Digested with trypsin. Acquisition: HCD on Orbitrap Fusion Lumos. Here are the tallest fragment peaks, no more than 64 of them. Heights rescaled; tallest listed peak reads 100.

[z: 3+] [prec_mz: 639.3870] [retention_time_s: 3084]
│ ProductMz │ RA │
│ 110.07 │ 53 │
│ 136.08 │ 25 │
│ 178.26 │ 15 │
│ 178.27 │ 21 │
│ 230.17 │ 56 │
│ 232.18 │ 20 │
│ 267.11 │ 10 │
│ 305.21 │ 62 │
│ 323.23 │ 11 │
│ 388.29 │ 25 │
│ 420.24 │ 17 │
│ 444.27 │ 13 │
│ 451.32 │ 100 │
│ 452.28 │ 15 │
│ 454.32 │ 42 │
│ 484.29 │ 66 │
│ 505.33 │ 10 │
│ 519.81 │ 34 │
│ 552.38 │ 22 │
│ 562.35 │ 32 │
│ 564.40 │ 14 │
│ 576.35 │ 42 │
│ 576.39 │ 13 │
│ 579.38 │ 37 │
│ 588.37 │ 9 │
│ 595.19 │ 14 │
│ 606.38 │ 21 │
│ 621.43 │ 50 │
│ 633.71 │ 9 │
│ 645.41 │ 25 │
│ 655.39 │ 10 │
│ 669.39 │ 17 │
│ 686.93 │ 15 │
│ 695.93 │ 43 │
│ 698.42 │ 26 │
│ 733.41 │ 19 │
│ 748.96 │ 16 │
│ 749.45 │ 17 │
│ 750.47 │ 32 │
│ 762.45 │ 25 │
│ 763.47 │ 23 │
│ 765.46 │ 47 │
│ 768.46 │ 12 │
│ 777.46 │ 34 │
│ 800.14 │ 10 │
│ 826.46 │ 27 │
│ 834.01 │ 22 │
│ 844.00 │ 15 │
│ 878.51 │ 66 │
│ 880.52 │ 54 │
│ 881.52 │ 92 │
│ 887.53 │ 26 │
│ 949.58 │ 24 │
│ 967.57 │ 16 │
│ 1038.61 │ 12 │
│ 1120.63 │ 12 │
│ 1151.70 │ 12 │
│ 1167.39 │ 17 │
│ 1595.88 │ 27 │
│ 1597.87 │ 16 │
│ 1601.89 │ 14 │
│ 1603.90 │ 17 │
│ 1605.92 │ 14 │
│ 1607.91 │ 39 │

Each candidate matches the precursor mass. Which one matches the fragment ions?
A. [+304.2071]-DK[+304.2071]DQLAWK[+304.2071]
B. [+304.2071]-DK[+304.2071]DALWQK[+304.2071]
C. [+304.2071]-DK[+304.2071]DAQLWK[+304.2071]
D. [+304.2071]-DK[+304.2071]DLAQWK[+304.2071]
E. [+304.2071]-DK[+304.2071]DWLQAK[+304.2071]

Option: B; peptide: [+304.2071]-DK[+304.2071]DALWQK[+304.2071].

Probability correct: 99%
Explained peaks: cleaved tag (305.21); b1 (420.24); y1 (451.32); b3^2+ (484.29); b4^2+ (519.81); y2-NH3 (562.35); b5^2+ (576.35); y2 (579.38); parent-NH3^3+ (633.71); b6^2+ (669.39); b7^2+ (733.41); y7^2+ (748.96); y7^2+ isotope (749.45); y3 (765.46); y5 (949.58); b3 (967.57); b4 (1038.61); b5 (1151.70)